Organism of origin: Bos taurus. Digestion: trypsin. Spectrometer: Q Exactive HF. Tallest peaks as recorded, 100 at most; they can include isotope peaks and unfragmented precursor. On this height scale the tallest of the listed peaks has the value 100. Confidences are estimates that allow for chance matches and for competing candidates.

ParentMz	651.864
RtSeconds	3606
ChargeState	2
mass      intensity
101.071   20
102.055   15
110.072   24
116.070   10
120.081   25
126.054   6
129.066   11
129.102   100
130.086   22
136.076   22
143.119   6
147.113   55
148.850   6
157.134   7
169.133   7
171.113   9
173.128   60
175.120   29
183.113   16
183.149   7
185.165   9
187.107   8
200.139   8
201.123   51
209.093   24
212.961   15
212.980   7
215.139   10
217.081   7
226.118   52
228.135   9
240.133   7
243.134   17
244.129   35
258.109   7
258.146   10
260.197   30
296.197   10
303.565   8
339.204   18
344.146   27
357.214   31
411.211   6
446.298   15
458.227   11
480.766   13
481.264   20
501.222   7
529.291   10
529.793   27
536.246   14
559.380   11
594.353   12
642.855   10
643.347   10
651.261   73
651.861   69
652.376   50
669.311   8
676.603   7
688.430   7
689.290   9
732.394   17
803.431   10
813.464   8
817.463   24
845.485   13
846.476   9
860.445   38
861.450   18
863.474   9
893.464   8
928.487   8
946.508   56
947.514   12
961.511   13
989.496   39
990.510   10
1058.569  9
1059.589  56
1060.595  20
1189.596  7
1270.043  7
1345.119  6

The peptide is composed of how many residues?
It has 11 residues.

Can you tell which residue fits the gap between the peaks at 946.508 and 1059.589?
The step is 113.081; leucine or isoleucine (L/I) has residue mass 113.084 and matches it.

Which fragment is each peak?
[(147.113, "y1"), (260.197, "y2"), (446.298, "y4"), (559.380, "y5"), (688.430, "y6"), (817.463, "y7"), (946.508, "y8"), (1059.589, "y9"), (594.353, "y10++"), (244.129, "b2"), (357.214, "b3"), (129.102, "y1-H2O"), (130.086, "y1-NH3"), (928.487, "y8-H2O"), (226.118, "b2-H2O"), (339.204, "b3-H2O"), (642.855, "p-H2O++"), (643.347, "p-NH3++"), (651.861, "p++"), (501.222, "internal-LEEE"), (102.055, "immonium E"), (947.514, "y8 M+1"), (1060.595, "y9 M+1")]

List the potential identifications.
DKLEEELSVLK [0.99]

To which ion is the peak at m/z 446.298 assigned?
The peak at m/z 446.298 belongs to y4, i.e. the last 4 residues (SVLK), charge 1+.

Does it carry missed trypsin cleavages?
The chain stayed uncut after K2, which makes 1.